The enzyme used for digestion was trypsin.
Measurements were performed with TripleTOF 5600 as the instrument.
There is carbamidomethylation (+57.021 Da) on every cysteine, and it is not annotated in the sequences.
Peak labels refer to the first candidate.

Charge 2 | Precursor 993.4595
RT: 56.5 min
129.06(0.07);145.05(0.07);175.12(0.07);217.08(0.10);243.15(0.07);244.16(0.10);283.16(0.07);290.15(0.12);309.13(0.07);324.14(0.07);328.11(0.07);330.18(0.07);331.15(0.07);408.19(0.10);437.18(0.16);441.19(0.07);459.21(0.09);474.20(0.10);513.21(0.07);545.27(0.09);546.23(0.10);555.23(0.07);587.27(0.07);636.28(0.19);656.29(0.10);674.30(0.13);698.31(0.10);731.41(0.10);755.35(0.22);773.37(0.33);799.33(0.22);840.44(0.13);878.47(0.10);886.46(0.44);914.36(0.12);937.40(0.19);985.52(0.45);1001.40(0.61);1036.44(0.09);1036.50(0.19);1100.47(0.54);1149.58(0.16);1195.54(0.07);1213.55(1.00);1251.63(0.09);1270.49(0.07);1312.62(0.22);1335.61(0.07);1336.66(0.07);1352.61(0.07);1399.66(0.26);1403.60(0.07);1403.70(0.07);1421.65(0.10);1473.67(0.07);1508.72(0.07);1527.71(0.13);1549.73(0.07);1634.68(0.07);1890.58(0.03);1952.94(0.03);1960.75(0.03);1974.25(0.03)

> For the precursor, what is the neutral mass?
1984.904 Da, found by subtracting 1.00728 from the m/z and multiplying the difference by 2.

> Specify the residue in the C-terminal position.
R (arginine).

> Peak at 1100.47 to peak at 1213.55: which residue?
The spacing comes out at 113.08. That corresponds to leucine or isoleucine (L/I), residue mass 113.08.

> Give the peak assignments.
175.12 is y1, 217.08 is b2, 290.15 is y2, 437.18 is y3, 441.19 is b4-H2O, 459.21 is b4, 587.27 is b5, 636.28 is y5, 656.29 is b6-H2O, 674.30 is b6, 755.35 is b7-H2O, 773.37 is b7, 799.33 is y6, 886.46 is b8, 914.36 is y7, 937.40 is y8-CH4SO, 985.52 is b9, 1001.40 is y8, 1100.47 is y9, 1195.54 is y10-H2O, 1213.55 is y10, 1312.62 is y11, 1399.66 is y12, 1527.71 is y13, 1549.73 is b14

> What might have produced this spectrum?
TDIEQSVIVSDYAQM[Oxidation]DR (almost certain, 99%)

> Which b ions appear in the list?
b2, b4, b5, b6, b7, b8, b9 and b14.

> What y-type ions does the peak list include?
y1, y2, y3, y5, y6, y7, y8, y9, y10, y11, y12 and y13.